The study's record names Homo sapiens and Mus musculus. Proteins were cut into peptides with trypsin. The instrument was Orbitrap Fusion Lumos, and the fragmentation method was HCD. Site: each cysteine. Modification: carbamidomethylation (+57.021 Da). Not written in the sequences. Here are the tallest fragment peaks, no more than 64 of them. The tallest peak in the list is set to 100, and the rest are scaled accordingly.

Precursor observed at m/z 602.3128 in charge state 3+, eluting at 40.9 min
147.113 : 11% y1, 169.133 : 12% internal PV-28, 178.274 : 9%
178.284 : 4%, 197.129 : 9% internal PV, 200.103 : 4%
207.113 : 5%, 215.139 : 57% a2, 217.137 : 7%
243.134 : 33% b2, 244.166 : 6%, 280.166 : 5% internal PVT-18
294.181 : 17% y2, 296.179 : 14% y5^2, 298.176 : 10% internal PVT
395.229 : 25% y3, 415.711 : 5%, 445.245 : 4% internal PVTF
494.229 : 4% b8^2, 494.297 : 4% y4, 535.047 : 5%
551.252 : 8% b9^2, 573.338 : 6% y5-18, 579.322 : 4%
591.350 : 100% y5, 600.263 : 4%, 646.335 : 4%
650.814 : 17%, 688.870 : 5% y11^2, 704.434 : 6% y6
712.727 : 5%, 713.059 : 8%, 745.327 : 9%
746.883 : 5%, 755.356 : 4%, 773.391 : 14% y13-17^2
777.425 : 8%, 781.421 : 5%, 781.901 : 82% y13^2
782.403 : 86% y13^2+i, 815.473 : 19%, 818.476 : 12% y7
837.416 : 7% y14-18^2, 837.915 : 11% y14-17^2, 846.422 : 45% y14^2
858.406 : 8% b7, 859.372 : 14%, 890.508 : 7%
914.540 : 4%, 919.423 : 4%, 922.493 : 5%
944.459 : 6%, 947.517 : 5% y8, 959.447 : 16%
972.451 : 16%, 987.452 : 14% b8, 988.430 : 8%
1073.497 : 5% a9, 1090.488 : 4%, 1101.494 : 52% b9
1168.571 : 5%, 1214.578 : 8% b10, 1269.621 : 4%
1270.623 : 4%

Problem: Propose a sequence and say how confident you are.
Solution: LEADRSWENIPVTFK (confidence 0.99)

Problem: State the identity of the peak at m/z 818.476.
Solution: What appears at m/z 818.476 is y7, namely the last 7 residues (NIPVTFK), charge 1+.

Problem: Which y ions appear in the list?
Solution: y1, y2, y3, y4, y5, y6, y7, y8, y11, y13 and y14.